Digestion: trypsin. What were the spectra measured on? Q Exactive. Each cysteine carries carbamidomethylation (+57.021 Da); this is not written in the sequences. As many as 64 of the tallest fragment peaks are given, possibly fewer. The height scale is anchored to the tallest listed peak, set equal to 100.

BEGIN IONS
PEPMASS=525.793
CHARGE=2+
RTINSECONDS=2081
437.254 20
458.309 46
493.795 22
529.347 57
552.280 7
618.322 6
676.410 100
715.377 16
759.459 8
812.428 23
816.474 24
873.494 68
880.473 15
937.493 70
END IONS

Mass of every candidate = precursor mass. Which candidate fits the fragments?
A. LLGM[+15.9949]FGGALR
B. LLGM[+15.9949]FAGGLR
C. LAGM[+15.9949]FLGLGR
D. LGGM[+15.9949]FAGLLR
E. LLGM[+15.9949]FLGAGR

Candidate D, LGGM[+15.9949]FAGLLR.

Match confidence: 99%
Peak assignments:
| m/z | ion |
|---|---|
| 458.309 | y4 |
| 529.347 | y5 |
| 676.410 | y6 |
| 880.473 | y8 |
| 937.493 | y9 |
| 816.474 | y8-CH4SO |
| 873.494 | y9-CH4SO |
| 493.795 | precursor-CH4SO²⁺ |